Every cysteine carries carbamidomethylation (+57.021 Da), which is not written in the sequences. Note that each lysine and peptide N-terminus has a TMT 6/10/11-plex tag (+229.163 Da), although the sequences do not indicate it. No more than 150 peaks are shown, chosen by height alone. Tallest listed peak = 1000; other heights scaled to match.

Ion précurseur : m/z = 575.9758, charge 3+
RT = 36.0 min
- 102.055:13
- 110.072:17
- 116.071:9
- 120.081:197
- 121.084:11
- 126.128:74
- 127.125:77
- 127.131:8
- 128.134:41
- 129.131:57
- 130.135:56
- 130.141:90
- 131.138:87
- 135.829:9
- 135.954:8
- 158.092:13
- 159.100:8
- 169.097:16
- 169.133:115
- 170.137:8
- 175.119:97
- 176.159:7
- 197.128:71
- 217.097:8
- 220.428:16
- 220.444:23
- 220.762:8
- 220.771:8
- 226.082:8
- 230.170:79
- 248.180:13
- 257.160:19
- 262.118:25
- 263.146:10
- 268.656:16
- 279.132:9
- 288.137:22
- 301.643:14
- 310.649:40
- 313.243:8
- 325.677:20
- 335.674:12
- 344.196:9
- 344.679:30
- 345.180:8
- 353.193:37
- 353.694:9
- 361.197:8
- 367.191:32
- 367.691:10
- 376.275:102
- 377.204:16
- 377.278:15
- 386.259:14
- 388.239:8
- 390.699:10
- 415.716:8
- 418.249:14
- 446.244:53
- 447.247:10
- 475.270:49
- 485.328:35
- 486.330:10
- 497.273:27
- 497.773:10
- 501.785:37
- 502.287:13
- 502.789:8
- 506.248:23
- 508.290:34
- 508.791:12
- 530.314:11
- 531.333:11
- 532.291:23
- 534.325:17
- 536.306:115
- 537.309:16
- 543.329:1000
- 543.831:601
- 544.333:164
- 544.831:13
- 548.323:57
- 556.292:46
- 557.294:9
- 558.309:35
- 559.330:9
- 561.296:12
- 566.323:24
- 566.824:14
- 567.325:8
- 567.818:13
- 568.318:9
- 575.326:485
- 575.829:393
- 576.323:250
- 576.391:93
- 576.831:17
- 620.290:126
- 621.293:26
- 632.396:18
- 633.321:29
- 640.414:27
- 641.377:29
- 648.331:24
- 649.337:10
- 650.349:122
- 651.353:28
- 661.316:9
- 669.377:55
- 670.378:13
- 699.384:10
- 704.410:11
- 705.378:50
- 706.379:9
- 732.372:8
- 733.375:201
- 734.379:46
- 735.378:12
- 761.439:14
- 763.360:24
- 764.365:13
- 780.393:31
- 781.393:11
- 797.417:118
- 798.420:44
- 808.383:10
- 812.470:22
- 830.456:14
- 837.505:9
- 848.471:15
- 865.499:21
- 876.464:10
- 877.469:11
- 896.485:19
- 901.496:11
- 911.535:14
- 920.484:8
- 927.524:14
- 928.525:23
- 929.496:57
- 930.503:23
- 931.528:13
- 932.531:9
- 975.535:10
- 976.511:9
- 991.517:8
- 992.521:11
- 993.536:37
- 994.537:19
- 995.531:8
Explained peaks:
376.275 → y1
536.306 → y2
268.656 → y2(2+)
650.349 → y3
325.677 → y3(2+)
797.417 → y4
896.485 → y5
993.536 → y6
497.273 → y6(2+)
377.204 → b1
506.248 → b2
620.290 → b3
733.375 → b4
929.496 → b6
633.321 → y3-17
780.393 → y4-17
390.699 → y4-17(2+)
976.511 → y6-17
556.292 → b3-64
669.377 → b4-64
865.499 → b6-64
705.378 → a4
901.496 → a6
344.196 → int PVF
102.055 → immonium E
120.081 → immonium F
230.170 → intact tag
126.128 → reporter ion
127.125 → reporter ion
127.131 → reporter ion
128.134 → reporter ion
129.131 → reporter ion
130.135 → reporter ion
130.141 → reporter ion
131.138 → reporter ion
121.084 → immonium F+i
377.278 → y1+i
497.773 → y6(2+)+i
537.309 → y2+i
557.294 → b3-64+i
621.293 → b3+i
651.353 → y3+i
670.378 → b4-64+i
706.379 → a4+i
734.379 → b4+i
735.378 → b4+2i
781.393 → y4-17+i
798.420 → y4+i
930.503 → b6+i
994.537 → y6+i
Candidate peptides:
#1 M[Oxidation]ENIPVFNCK (prob. 0.99)
Calculated mass: 1724.8995 Da | Cleavages seen: 9 of 9 | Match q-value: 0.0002 | Species: Oceanidesulfovibrio marinus | Measured neutral mass: 1724.906 Da | Order not fixed by the main ion series: none

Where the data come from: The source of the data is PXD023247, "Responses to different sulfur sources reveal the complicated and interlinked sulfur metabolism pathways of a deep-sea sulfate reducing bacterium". The sample was prepared from Oceanidesulfovibrio marinus. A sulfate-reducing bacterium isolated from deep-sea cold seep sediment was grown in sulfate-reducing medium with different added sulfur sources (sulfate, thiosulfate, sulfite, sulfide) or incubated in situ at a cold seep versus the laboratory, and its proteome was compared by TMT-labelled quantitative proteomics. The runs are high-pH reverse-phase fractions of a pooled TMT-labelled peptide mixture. The protease here was trypsin. MS2 spectra: HCD, acquired on Q Exactive Plus.